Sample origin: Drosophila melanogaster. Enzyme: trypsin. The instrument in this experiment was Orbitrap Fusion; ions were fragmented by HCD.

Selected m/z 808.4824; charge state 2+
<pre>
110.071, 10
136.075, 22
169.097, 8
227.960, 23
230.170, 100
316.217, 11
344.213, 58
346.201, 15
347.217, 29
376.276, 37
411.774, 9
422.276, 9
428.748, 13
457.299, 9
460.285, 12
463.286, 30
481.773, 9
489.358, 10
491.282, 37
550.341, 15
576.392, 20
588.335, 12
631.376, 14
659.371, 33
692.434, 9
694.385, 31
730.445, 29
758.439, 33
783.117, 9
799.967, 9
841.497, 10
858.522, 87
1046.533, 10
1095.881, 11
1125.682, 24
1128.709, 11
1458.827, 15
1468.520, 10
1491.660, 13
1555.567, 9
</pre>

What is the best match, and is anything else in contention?
[+229.1629]-NFPAVPANSLK[+229.1629] - almost certain

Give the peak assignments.
y1 = 376.276 | y2 = 489.358 | y3 = 576.392 | y6 = 858.522 | y9 = 1125.682 | b1 = 344.213 | b2 = 491.282 | b3 = 588.335 | b4 = 659.371 | b5 = 758.439 | y6-NH3 = 841.497 | a1 = 316.217 | a2 = 463.286 | a4 = 631.376 | a5 = 730.445 | precursor-NH3++ = 799.967 | internal PA = 169.097 | cleaved tag = 230.170

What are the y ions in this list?
y1, y2, y3, y6 and y9.